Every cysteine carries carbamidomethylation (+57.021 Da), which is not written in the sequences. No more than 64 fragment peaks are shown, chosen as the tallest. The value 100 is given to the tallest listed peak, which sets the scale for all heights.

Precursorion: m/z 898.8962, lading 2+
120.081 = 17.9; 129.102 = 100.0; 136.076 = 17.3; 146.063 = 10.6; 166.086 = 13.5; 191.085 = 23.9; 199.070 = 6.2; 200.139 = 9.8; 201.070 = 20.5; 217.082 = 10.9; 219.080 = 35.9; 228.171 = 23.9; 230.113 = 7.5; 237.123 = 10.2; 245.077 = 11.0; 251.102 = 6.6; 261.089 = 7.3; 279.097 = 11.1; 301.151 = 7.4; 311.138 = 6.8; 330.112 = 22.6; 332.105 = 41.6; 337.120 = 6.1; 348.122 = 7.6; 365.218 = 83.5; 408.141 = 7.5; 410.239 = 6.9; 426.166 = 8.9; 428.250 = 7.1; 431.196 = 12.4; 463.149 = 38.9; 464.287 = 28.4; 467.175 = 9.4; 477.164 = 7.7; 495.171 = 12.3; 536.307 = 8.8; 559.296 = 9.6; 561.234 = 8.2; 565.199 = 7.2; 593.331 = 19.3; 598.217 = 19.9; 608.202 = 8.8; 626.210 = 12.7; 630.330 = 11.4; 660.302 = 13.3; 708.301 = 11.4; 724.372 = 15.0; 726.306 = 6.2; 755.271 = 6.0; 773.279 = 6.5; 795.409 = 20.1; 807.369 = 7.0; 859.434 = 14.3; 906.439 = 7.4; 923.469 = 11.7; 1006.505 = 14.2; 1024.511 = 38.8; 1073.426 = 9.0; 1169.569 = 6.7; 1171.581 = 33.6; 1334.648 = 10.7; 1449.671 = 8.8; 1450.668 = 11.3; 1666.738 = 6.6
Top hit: MSEDYFTQAMEVKAF
Probability: 99%
Modifications: none; Error: -1.0 ppm; Intensity explained: 71%; Backbone bonds with an ion: 13 of 14; Protein: Leucine-rich PPR motif-containing protein, mitochondrial (LRPPRC, P42704); Position in protein: 1078-1092; Precursor neutral mass: 1795.778 Da; Stretches of unproven order: M1-S2
Assignments:
m/z 120.081: imm. F
m/z 136.076: imm. Y
m/z 166.086: y1
m/z 191.085: a2
m/z 199.070: internal SE-H2O
m/z 200.139: internal KA
m/z 201.070: b2-H2O
m/z 217.082: internal SE
m/z 219.080: b2
m/z 228.171: internal VK
m/z 230.113: internal TQ
m/z 237.123: y2
m/z 245.077: internal ED
m/z 251.102: internal DY-CO
m/z 261.089: internal ME
m/z 279.097: internal DY
m/z 301.151: internal TQA
m/z 311.138: internal YF
m/z 330.112: b3-H2O
m/z 348.122: b3
m/z 365.218: y3
m/z 408.141: internal EDY
m/z 426.166: internal DYF
m/z 428.250: internal EVKA
m/z 431.196: internal AMEV
m/z 463.149: b4
m/z 464.287: y4
m/z 495.171: internal SEDY
m/z 593.331: y5
m/z 598.217: a5
m/z 608.202: b5-H2O
m/z 626.210: b5
m/z 724.372: y6
m/z 755.271: b6-H2O
m/z 773.279: b6
m/z 795.409: y7
m/z 906.439: y8-NH3
m/z 923.469: y8
m/z 1006.505: y9-H2O
m/z 1024.511: y9
m/z 1073.426: b9
m/z 1171.581: y10
m/z 1334.648: y11
m/z 1449.671: y12
m/z 1450.668: y12 isotope

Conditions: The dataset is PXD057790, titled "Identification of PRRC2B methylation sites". Origin (species): Homo sapiens. Anti-HA immunoprecipitation from HEK 293T cells; S-trap digestion with chymotrypsin, reduction and alkylation, Oasis HLB cleanup; nanoAcquity nanoLC on Q Exactive Plus, DDA Top10; Proteome Discoverer search for arginine methylation. The sample: strain: HEK 293T; extract: chymotrypsin digest. Digestion was done with chymotrypsin. Fragmentation mode: HCD.